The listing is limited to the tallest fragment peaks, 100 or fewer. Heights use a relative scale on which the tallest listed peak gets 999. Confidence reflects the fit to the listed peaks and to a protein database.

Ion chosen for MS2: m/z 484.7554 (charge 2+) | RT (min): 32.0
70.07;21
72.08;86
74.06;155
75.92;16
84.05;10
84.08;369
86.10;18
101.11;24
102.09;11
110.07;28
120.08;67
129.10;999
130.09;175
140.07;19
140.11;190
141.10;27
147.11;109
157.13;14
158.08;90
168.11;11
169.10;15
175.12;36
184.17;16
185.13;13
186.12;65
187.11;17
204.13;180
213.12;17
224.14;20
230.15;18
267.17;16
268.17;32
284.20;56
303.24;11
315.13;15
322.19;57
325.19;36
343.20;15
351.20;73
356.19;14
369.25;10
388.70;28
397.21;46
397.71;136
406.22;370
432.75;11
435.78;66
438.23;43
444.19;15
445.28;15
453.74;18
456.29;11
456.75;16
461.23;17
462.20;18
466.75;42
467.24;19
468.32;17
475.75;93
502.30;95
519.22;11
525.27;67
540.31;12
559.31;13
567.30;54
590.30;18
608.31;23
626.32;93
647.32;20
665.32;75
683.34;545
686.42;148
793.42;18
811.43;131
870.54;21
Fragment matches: nothing assigned
Peptide call: unknown

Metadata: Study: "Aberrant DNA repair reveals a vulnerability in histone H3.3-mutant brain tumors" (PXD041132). Taxonomy: Homo sapiens. The protease used was trypsin. Run on Q Exactive HF, fragmented with HCD.